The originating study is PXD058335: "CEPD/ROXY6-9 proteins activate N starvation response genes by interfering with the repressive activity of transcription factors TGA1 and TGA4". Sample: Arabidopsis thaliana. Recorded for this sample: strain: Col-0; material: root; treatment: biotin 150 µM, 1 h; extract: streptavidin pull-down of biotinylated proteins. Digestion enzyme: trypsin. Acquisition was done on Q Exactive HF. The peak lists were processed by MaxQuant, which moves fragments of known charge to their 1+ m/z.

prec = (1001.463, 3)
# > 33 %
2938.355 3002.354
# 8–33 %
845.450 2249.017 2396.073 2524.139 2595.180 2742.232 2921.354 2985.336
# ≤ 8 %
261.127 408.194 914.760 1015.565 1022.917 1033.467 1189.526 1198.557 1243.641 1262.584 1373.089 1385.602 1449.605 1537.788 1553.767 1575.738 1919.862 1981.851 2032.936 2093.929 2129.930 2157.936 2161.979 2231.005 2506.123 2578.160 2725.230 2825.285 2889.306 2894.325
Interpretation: LM(ox)FAQFSELVNDFYNNGLPSNLTASR and a potassium ion in place of a proton (+37.956 Da), position not fixed by the fragments [fairly high]
Fragment assignments:
261.127	b2
408.194	b3
845.450	y8
914.760	y24³⁺
1015.565	y10
1189.526	y21-H2O²⁺
1198.557	y21²⁺
1243.641	y12
1262.584	y22²⁺
1385.602	b12-CH4SO
1449.605	b12
1553.767	y14
1919.862	y17
2032.936	y18
2093.929	b18-CH4SO
2129.930	a18
2157.936	b18
2161.979	y19
2231.005	y20-H2O
2249.017	y20
2396.073	y21
2506.123	y22-H2O
2524.139	y22
2578.160	y23-NH3
2595.180	y23
2725.230	y24-NH3
2742.232	y24
2825.285	y25-CH4SO
2889.306	y25
3002.354	parent